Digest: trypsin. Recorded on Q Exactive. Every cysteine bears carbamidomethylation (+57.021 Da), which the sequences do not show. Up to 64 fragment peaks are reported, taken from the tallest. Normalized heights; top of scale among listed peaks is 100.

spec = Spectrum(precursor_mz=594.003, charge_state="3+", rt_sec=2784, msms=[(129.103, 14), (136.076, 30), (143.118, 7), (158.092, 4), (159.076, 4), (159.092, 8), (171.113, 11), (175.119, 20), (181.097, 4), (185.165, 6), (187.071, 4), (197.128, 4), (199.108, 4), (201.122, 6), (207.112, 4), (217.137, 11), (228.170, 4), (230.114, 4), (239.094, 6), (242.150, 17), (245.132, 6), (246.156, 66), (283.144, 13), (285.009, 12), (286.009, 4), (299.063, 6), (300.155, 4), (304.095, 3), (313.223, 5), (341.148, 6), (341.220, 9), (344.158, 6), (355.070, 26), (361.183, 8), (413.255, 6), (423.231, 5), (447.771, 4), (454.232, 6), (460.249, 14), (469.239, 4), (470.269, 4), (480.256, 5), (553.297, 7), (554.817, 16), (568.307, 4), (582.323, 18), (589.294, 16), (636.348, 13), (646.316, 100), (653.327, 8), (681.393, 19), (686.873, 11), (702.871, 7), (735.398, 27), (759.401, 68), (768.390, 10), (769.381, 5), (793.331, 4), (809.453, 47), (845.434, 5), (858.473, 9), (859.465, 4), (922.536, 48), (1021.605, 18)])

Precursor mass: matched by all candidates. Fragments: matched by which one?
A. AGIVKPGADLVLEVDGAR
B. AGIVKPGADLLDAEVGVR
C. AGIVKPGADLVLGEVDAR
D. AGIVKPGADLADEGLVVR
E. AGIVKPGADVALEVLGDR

It's C: AGIVKPGADLVLGEVDAR. Matching b and y ions: 10 for A, 6 for B, 14 for C, 6 for D and 5 for E.

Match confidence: secure
Ions assigned:
- 646.32: y(6)+
- 759.40: y(7)+
- 246.16: y(2)+
- 922.54: b(10)+
- 809.45: b(9)+
- 175.12: y(1)+
- 1021.61: b(11)+
- 242.15: b(3)+
- 589.29: y(5)+
- 460.25: y(4)+
- 171.11: int. GI
- 858.47: y(8)+
- 341.22: b(4)+
- 361.18: y(3)+
- 553.30: int. PGADLV
- 143.12: int. GI-CO
- 454.23: int. PGADL
- 341.15: int. PGAD
- 344.16: y(3)-NH3+
- 313.22: a(4)+
- 159.08: int. AD-CO
- 181.10: y(3)++
- 300.16: int. ADL
- 228.17: int. VK
- 158.09: y(1)-NH3+
- 187.07: int. AD